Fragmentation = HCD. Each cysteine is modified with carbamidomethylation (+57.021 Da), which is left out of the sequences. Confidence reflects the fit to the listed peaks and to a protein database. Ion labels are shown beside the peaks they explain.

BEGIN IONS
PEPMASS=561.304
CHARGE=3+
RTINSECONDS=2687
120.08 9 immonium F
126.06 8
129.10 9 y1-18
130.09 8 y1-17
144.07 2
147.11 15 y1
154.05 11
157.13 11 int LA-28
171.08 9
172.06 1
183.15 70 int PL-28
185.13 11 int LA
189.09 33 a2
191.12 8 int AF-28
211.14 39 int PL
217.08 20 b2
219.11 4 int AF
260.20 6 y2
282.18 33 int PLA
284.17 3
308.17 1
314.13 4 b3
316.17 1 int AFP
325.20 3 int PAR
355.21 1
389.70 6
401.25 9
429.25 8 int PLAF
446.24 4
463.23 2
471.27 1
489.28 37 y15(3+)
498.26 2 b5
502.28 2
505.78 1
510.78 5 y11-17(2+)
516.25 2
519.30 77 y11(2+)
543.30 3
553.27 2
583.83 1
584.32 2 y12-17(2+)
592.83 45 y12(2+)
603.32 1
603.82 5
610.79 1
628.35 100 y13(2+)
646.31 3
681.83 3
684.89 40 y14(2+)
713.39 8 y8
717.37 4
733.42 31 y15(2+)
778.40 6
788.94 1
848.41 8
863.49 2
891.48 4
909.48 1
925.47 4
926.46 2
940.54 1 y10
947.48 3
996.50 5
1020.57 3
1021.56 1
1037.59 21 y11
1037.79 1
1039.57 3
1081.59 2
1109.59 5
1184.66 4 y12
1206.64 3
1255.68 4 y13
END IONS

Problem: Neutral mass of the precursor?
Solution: 1680.890 Da, obtained as 3 × (m/z − 1.00728).

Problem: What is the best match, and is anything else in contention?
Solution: SEPLAFPARPGGAGNIK
Confidence in the match: 99%